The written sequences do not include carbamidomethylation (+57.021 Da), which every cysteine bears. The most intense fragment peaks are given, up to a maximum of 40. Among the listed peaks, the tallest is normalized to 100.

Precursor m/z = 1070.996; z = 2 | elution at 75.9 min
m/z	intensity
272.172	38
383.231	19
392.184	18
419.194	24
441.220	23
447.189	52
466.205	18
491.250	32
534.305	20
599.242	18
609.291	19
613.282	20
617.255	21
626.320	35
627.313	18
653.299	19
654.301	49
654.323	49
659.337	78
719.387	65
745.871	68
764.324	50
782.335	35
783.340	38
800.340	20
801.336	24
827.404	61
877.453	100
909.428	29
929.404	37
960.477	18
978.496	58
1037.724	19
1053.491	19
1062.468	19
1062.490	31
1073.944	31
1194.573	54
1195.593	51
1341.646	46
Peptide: ETSFSTFFSETGTGQYVPR [90%]
Molecular formula: C96H137N23O33; Backbone bonds with an ion: 7 of 18; Order not shown by the fragments: E1-F7, S9-E10, G12-T13, G14-Q15, Y16-V17, P18-R19
Explained peaks: 272.172 (y2), 447.189 (b4-H2O), 534.305 (y4), 719.387 (y6), 782.335 (b7-H2O), 800.340 (b7), 877.453 (y8), 929.404 (b8-H2O), 960.477 (y9-H2O), 978.496 (y9), 1062.490 (p-NH3^2), 1194.573 (y11), 1341.646 (y12)

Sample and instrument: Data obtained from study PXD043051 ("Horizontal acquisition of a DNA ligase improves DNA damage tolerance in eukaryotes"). Derived from Adineta vaga. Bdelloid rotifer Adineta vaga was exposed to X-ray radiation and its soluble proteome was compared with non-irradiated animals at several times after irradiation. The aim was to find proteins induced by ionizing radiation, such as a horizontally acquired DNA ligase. The sample: material: whole animal soluble protein extract. Proteolysis was carried out with trypsin. Instrument used: timsTOF Pro.